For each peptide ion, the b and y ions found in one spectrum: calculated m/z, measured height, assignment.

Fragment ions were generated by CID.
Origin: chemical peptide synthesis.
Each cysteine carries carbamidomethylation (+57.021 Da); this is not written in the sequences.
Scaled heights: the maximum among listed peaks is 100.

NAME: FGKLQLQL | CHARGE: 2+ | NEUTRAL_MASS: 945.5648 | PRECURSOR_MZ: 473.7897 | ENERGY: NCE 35
205.10 <3.0> "b2",
260.16 <11.0> "y2",
287.67 <2.0> "b5++",
333.19 <16.0> "b3",
344.21 <11.0> "b6++",
371.74 <2.0> "y6++",
373.24 <14.0> "y3",
400.26 <42.0> "y7++",
408.24 <100.0> "b7++",
446.28 <17.0> "b4",
501.30 <3.0> "y4",
574.33 <25.0> "b5",
614.39 <5.0> "y5",
687.42 <36.0> "b6",
742.48 <6.0> "y6",
799.50 <6.0> "y7",
815.48 <25.0> "b7"
END

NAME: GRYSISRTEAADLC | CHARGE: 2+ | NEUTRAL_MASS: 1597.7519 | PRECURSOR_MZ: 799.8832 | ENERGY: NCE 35
511.73 <2.0> "y9++",
525.77 <6.0> "b9++",
561.29 <1.0> "b10++",
596.81 <2.0> "b11++",
654.32 <100.0> "b12++",
710.86 <5.0> "b13++",
1022.46 <1.0> "y9",
1222.57 <1.0> "y11",
1385.64 <2.0> "y12"
END

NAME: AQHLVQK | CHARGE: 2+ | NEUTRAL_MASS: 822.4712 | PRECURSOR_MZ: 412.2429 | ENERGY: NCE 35
147.11 <9.0> "y1",
200.10 <23.0> "b2",
275.17 <7.0> "y2",
312.70 <55.0> "y5++",
337.16 <15.0> "b3",
339.19 <1.0> "b6++",
374.24 <19.0> "y3",
376.72 <5.0> "y6++",
450.25 <13.0> "b4",
487.32 <27.0> "y4",
549.31 <17.0> "b5",
624.38 <100.0> "y5",
677.37 <18.0> "b6"
END

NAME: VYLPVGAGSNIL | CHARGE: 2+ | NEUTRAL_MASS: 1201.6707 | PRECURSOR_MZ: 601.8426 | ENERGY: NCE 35
245.19 <4.0> "y2",
263.14 <21.0> "b2",
359.23 <2.0> "y3",
376.22 <34.0> "b3",
446.26 <3.0> "y4",
473.28 <3.0> "b4",
503.28 <72.0> "y5",
572.34 <38.0> "b5",
574.32 <13.0> "y6",
629.37 <5.0> "b6",
631.34 <36.0> "y7",
700.40 <100.0> "b7",
730.41 <2.0> "y8",
757.42 <5.0> "b8",
827.46 <77.0> "y9",
844.46 <3.0> "b9",
940.55 <2.0> "y10",
958.50 <8.0> "b10",
1071.58 <9.0> "b11"
END

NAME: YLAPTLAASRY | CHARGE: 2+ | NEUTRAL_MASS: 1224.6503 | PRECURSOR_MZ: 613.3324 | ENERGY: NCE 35
182.08 <1.0> "y1",
277.15 <33.0> "b2",
338.18 <3.0> "y2",
348.19 <29.0> "b3",
425.21 <8.0> "y3",
439.74 <26.0> "y8++",
475.26 <44.0> "y9++",
496.25 <15.0> "y4",
522.80 <59.0> "b10++",
531.80 <2.0> "y10++",
546.29 <2.0> "b5",
567.29 <25.0> "y5",
659.38 <13.0> "b6",
680.37 <7.0> "y6",
730.41 <8.0> "b7",
781.42 <4.0> "y7",
801.45 <5.0> "b8",
878.47 <100.0> "y8",
888.48 <2.0> "b9",
949.51 <58.0> "y9",
1044.58 <6.0> "b10"
END

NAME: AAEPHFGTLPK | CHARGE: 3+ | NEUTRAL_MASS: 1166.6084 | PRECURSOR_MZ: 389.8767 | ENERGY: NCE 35
143.08 <36.2> "b2",
244.17 <4.3> "y2",
253.62 <3.2> "b5++",
272.12 <9.6> "b3",
331.70 <3.2> "y6++",
400.23 <40.4> "y7++",
448.75 <100.0> "y8++",
506.24 <3.2> "b5",
513.27 <76.6> "y9++",
515.32 <5.3> "y5",
548.79 <55.3> "y10++",
662.39 <5.3> "y6"
END

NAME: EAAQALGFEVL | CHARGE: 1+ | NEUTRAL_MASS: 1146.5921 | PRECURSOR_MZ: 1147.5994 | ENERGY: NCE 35
360.21 <6.2> "y3",
400.18 <6.2> "b4",
584.30 <18.8> "b6",
641.33 <10.4> "b7",
677.39 <16.7> "y6",
748.42 <12.5> "y7",
788.39 <27.1> "b8",
876.48 <12.5> "y8",
917.44 <41.7> "b9",
947.52 <6.2> "y9",
1016.50 <100.0> "b10",
1018.56 <39.6> "y10"
END

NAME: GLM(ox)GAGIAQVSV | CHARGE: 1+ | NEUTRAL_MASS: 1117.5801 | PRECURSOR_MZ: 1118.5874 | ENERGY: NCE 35
446.21 <2.0> "b5",
503.28 <2.0> "y5",
616.37 <14.0> "y6",
673.39 <5.0> "y7",
687.35 <13.0> "b8",
744.43 <5.0> "y8",
801.45 <9.0> "y9",
815.41 <19.0> "b9",
914.48 <100.0> "b10",
948.48 <8.0> "y10",
1001.51 <28.0> "b11"
END

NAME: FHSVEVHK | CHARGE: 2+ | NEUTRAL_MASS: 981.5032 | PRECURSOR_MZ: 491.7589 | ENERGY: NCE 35
147.11 <3.0> "y1",
256.64 <10.0> "y4++",
284.17 <4.0> "y2",
285.13 <90.0> "b2",
372.17 <8.0> "b3",
383.24 <9.0> "y3",
418.71 <41.0> "b7++",
471.24 <2.0> "b4",
512.28 <5.0> "y4",
600.28 <8.0> "b5",
611.35 <12.0> "y5",
698.38 <100.0> "y6",
699.35 <33.0> "b6",
836.40 <12.0> "b7"
END

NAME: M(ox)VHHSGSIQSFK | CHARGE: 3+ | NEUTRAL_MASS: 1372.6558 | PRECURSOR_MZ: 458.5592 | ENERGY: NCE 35
147.11 <4.0> "y1",
247.11 <16.0> "b2",
255.14 <4.0> "y4++",
261.12 <8.0> "b4++",
294.18 <8.0> "y2",
304.63 <16.0> "b5++",
311.68 <8.0> "y5++",
333.14 <12.0> "b6++",
355.20 <4.0> "y6++",
376.66 <20.0> "b7++",
381.21 <28.0> "y3",
384.17 <16.0> "b3",
427.22 <20.0> "y8++",
433.20 <12.0> "b8++",
495.75 <48.0> "y9++",
497.23 <24.0> "b9++",
509.27 <56.0> "y4",
521.23 <28.0> "b4",
540.75 <16.0> "b10++",
564.28 <100.0> "y10++",
613.82 <32.0> "y11++",
622.36 <20.0> "y5",
665.28 <4.0> "b6",
709.39 <28.0> "y6",
752.31 <8.0> "b7",
766.41 <24.0> "y7",
853.44 <16.0> "y8",
865.40 <4.0> "b8"
END